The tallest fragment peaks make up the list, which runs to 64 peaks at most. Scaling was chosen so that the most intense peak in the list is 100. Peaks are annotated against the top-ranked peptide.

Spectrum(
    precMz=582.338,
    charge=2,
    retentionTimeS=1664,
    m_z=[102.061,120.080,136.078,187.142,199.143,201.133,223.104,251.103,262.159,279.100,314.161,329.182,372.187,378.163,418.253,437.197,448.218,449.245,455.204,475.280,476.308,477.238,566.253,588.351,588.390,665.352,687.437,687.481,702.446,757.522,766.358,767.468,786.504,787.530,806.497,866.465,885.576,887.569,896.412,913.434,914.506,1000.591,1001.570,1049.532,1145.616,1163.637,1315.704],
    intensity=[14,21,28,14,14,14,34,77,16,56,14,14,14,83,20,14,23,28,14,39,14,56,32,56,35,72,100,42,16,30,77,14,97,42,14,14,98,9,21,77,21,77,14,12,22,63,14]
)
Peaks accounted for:
- 418.253: y4+
- 475.280: y5+ +G
- 588.390: y6+ +L
- 687.437: y7+ +V
- 786.504: y8+ +V
- 885.576: y9+ +V
- 1000.591: y10+ +D
- 279.100: b2+ +YD
- 378.163: b3+ +V
- 477.238: b4+ +V
- 251.103: a2+
- 199.143: int(VV)
- 329.182: int(LGTG)
- 136.078: imm. Y
Putative IDs:
1. YDVVVLGTGLK - 0.99
PTMs: none | Molecular formula: C54H90N12O16 | Monoisotopic mass: 1162.6598 Da | Bond coverage: 7 of 10 | Species: Opisthorchis viverrini | Observed mass: 1162.661 Da

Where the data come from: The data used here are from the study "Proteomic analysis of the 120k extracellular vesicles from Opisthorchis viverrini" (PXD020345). Derived from Opisthorchis viverrini. Experimental condition: material: 120k extracellular vesicles from adult worm excretory/secretory products; medium: RPMI 1640 with 1% glucose; extract: intravesicular cargo proteins (sonication release); fraction: gel slice 3. Digestion of the proteins employed trypsin. The mass spectrometer used for acquisition was TripleTOF 6600.